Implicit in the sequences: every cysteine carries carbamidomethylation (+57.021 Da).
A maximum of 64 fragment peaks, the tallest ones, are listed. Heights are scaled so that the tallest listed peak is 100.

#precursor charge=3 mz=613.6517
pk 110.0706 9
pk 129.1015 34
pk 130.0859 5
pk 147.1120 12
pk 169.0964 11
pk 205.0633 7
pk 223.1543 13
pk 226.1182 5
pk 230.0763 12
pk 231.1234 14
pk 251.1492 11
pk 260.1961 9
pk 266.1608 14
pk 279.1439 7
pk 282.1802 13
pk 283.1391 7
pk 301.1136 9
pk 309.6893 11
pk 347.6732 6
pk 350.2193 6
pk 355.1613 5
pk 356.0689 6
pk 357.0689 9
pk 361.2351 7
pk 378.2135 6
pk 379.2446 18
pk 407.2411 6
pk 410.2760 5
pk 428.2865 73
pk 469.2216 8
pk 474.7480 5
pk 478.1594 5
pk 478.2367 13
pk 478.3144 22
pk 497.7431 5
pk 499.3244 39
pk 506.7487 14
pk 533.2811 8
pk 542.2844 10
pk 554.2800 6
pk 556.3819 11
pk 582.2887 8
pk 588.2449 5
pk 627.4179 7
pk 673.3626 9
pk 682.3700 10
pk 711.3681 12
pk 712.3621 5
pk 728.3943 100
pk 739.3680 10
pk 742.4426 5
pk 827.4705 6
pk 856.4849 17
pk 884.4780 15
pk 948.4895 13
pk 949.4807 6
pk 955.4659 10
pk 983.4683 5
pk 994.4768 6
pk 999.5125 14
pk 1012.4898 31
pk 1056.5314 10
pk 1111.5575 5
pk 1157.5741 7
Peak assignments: y1 +K (147.1120), y2 +L (260.1961), y4 +PA (428.2865), y5 +A (499.3244), y7 +ND (728.3943), y8 +V (827.4705), y9 +G (884.4780), y10 +D (999.5125), y11 +G (1056.5314), y12 +T (1157.5741), b2 +KH (266.1608), b3 +I (379.2446), b4 +V (478.3144), b6 +GM[Oxidation] (682.3700), b9 +TGD (955.4659), b9^2+ (478.2367), b10 +G (1012.4898), b10^2+ (506.7487), b11 +V (1111.5575), y1-18 (129.1015), y1-17 (130.0859), y4-18 (410.2760), y7-17 (711.3681), b3-18 (361.2351), b10-64 (948.4895), b10-18 (994.4768), b10-18^2+ (497.7431), internal AP (169.0964), internal GM[Oxidation] (205.0633), internal HI-28 (223.1543), internal ND (230.0763), internal HI (251.1492), internal PAL (282.1802), internal NDA (301.1136), internal HIV (350.2193), internal DAPA (355.1613), internal HIVG (407.2411), imm. H (110.0706)
Matches:
1. KHIVGM[Oxidation]TGDGVNDAPALK	almost certain, 99%
Formula: C78H131N23O26S; Precursor mass error: -1.3 ppm; Explained intensity: 75%; Cleavages seen: 13 of 17; Observed mass: 1837.933 Da; Stretches of unproven order: K1-H2, G5-M6, N12-D13, P15-A16

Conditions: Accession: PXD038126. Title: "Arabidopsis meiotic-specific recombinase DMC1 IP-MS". Derived from Arabidopsis thaliana. The study searched for regulators of the meiotic recombinase DMC1 stability in Arabidopsis by anti-FLAG immunoprecipitation-mass spectrometry of DMC1-FLAG transgenic plants, with empty-vector (FLAG) plants used to remove background interactors. Candidate interactors were analysed for GO enrichment and DMC1 ubiquitination sites were mapped. Anti-FLAG immunoprecipitation; reduction with DTT, acrylamide alkylation, FASP trypsin digestion; nanoLC (EASY-nLC 1200, C18) coupled to Orbitrap Fusion Lumos, HCD data-dependent MS/MS; Proteome Discoverer/Mascot search with lysine ubiquitination. The sample: treatment: anti-FLAG immunoprecipitation. The protein sample was treated with trypsin for digestion. MS instrument: Orbitrap Fusion Lumos | fragmentation: HCD.